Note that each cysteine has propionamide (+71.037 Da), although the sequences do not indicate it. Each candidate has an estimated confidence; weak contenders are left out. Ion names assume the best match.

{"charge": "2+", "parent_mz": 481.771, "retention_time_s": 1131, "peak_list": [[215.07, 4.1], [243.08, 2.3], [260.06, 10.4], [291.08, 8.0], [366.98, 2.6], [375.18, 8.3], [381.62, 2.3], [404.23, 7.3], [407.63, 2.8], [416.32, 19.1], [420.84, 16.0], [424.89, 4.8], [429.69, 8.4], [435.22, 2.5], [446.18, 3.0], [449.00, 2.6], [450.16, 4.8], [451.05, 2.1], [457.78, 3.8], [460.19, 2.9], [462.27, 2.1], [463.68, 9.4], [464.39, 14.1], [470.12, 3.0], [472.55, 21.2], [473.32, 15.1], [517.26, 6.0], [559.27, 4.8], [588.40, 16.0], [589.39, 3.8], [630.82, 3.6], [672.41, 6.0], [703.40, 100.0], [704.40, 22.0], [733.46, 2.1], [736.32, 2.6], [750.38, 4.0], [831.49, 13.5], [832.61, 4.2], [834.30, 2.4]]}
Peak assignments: {"243.08": "b(2)-NH3", "260.06": "b(2)", "291.08": "y(3)", "375.18": "b(3)", "404.23": "y(4)", "416.32": "y(8) 2+", "446.18": "b(4)", "472.55": "parent-H2O 2+", "517.26": "y(5)", "559.27": "b(5)", "588.40": "y(6)", "589.39": "y(6) 13C", "672.41": "b(6)", "703.40": "y(7)", "704.40": "y(7) 13C", "831.49": "y(8)", "832.61": "y(8) 13C"}
Best hit: MKDALLSGK [confident]
Modified residues: none | Monoisotopic mass: 961.5267 Da | Bond coverage: 6 of 8 | Observed mass: 961.527 Da

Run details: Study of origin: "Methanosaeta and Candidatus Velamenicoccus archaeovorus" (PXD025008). Recorded for this sample: run type: fraction series; organism: Methanosaeta and Candidatus Velamenicoccus archaeovorus (enrichment culture); material: cells; medium: methanogenic medium with limonene as carbon source; extract: 10 000 S pellet (10kS cells); fraction: gel slice 10. The proteins had been digested by trypsin. Tandem mass spectra were obtained on LTQ Orbitrap Velos by means of CID fragmentation. The fragment scans are low resolution (about ±0.5 m/z).